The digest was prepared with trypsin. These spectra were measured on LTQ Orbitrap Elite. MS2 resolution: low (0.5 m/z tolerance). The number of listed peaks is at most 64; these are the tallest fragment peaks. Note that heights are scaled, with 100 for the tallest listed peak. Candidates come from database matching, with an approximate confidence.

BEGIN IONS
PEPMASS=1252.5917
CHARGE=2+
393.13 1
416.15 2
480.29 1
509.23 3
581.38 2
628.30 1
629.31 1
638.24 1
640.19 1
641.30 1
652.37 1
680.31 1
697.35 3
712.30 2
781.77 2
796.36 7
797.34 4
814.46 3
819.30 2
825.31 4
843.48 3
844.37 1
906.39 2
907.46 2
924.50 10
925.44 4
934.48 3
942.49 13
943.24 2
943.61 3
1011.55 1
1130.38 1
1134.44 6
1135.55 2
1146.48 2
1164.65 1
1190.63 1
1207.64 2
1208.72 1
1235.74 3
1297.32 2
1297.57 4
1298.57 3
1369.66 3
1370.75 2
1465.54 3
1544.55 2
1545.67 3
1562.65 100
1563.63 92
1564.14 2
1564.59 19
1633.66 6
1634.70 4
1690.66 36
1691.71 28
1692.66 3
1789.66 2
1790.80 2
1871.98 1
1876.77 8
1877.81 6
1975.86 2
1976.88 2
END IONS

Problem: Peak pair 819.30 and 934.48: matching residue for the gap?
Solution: The separation is 115.18, consistent with aspartate (D) at residue mass 115.03.

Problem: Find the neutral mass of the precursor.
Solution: That works out to 2503.169 Da: (m/z − 1.00728) × 2.

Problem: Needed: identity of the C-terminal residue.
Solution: R, arginine.

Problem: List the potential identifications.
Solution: LVMGQVSVGAPPAYAEDWEEAER, probability 99%

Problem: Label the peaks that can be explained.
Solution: 819.30 -> y6; 934.48 -> y7; 1134.44 -> y9; 1297.57 -> y10; 1465.54 -> y12; 1562.65 -> y13; 1633.66 -> y14; 1690.66 -> y15; 1876.77 -> y17; 1975.86 -> y18; 628.30 -> b6; 814.46 -> b8; 942.49 -> b10; 1207.64 -> b13; 1545.67 -> y13-NH3; 697.35 -> b7-H2O; 796.36 -> b8-H2O; 924.50 -> b10-H2O; 1190.63 -> b13-NH3; 843.48 -> a9; 1135.55 -> y9 13C; 1208.72 -> b13 13C; 1298.57 -> y10 13C; 1563.63 -> y13 13C; 1634.70 -> y14 13C; 1691.71 -> y15 13C; 1877.81 -> y17 13C; 1976.88 -> y18 13C

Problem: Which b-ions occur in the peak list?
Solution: b6, b8, b10 and b13.